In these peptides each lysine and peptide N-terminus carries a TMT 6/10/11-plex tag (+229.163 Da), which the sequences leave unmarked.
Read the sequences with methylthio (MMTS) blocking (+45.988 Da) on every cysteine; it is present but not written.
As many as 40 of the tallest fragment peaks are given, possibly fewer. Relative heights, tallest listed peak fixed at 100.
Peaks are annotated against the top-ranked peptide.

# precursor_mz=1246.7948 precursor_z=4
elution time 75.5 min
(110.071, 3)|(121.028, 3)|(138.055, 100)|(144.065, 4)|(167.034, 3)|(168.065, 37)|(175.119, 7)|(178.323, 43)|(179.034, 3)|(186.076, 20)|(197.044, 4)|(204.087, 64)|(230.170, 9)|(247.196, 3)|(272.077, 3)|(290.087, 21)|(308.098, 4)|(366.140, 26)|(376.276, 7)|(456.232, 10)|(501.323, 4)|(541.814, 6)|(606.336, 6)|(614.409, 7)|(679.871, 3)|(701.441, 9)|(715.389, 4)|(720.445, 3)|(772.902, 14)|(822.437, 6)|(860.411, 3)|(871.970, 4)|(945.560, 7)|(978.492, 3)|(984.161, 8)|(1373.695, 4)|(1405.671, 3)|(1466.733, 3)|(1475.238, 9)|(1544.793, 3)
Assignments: 138.055 ox HexNAc fragment, 204.087 ox HexNAc, 168.065 ox HexNAc-2H2O, 366.140 ox HexHexNAc, 290.087 ox NeuGc-H2O, 186.076 ox HexNAc-H2O, 772.902 b12^2, 456.232 y4, 701.441 b5, 230.170 cleaved tag, 1475.238 Y1^2, 614.409 b4, 945.560 b7, 175.119 y1, 541.814 b8^2, 822.437 b13^2, 606.336 b9^2, 144.065 ox HexNAc fragment, 871.970 b14^2, 308.098 ox NeuGc, 715.389 b11^2, 501.323 b3, 1373.695 Y0^2, 679.871 b10^2, 110.071 imm H, 1544.793 b12
Suggested sequence: TLGISPFHEFADVVFTAN(+2236.76)DSGHR picked at isotope +1
Match confidence: probable, 90%
Elemental formula: C205[13C]4H321N38[15N]O100 | From protein: Transthyretin (Ttr, P07309) | Protein's organism: Mus musculus | Order not shown by the fragments: T1-G3, P6-F7, F15-D19, S20-H22

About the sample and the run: The sample under study is from Mus musculus. Conditions of this sample: strain: C57BL/6J; material: quadriceps muscle; extract: TiO2 phosphopeptide enrichment (acetyl-lysine flow-through); sex: male; mixed groups: young, aged, aged + Corylin, pooled reference. Enzyme: trypsin. Tandem mass spectra were obtained on Orbitrap Fusion Lumos.